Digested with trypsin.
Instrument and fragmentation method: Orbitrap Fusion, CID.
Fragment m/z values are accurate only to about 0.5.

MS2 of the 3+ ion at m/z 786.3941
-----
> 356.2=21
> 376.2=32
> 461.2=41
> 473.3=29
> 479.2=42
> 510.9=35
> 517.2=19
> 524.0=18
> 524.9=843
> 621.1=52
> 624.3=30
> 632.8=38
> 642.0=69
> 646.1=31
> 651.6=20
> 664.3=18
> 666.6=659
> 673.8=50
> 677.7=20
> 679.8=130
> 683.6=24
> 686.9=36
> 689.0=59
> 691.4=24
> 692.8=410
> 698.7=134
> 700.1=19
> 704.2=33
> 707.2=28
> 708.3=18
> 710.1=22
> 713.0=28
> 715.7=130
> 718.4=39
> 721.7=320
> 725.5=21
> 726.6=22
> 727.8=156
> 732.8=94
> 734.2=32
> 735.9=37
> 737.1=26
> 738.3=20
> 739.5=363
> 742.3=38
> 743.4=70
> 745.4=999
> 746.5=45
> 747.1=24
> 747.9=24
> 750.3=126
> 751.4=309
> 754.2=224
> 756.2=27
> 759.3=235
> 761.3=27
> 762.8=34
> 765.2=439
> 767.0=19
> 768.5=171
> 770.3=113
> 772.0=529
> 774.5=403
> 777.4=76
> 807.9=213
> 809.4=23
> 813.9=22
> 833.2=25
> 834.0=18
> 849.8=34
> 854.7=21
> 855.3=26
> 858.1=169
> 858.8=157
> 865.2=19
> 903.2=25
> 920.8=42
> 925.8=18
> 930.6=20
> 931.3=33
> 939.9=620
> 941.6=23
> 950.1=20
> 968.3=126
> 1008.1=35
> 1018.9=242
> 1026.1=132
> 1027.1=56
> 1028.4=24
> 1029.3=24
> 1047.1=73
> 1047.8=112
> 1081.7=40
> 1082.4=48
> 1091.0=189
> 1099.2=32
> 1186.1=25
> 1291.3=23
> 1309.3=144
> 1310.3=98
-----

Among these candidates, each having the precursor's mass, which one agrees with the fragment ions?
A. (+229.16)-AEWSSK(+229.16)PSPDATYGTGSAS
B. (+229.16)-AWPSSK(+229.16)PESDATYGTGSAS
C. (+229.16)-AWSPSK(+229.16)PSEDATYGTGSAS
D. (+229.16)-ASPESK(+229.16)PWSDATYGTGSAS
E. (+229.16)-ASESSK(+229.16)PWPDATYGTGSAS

Choice E, (+229.16)-ASESSK(+229.16)PWPDATYGTGSAS.

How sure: 0.99
Interpreted peaks:
* 461.2 = y6-H2O
* 479.2 = y6
* 524.9 = b6²⁺
* 624.3 = y7-H2O
* 666.6 = b8²⁺
* 691.4 = b5
* 743.4 = y8
* 807.9 = b11²⁺
* 858.8 = b12²⁺
* 939.9 = b13²⁺
* 968.3 = b14²⁺
* 1018.9 = b15²⁺
* 1047.8 = b16²⁺
* 1091.0 = b17²⁺